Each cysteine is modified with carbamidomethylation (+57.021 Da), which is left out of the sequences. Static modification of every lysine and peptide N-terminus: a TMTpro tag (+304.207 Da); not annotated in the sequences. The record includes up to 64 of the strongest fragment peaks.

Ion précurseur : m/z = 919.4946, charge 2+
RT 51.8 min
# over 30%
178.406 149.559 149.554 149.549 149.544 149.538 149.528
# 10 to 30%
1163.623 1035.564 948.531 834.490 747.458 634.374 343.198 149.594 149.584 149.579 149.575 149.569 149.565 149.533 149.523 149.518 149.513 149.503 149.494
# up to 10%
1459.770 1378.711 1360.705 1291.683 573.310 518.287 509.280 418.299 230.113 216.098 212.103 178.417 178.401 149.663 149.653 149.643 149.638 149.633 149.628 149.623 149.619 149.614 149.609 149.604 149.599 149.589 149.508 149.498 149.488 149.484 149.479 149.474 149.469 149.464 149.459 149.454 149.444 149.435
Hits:
1. LSELSNSQQSVQTL (prob. 99%)
Modified residues: only the fixed ones; Formula: C71[13C]7H133N19[15N]2O29; Calculated mass: 1836.9754 Da; Explained intensity: 15%; Cleavages seen: 9 of 13; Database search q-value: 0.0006; Residues the ladder does not order: S2-E3, V11-L14
Peak identities: 343.198 (y(3)-H2O), 418.299 (b(1)), 634.374 (b(3)), 747.458 (b(4)), 834.490 (b(5)), 948.531 (b(6)), 1035.564 (b(7)), 1163.623 (b(8)), 1291.683 (b(9)), 1360.705 (b(10)-H2O), 1378.711 (b(10)), 1459.770 (b(11)-H2O)

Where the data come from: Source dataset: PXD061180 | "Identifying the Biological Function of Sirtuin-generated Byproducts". organism=Homo sapiens. Recorded for this sample: strain: HCT116; material: cell lysate; extract: soluble fraction after 48-58 °C heat gradient; multiplexed treatments: water control, O-acetyl-ADP-ribose, ADP-ribose, nicotinamide, NAD, AMP (1 mM each). The digest was prepared with trypsin. Note that the data were acquired on Orbitrap Fusion Lumos with HCD fragmentation.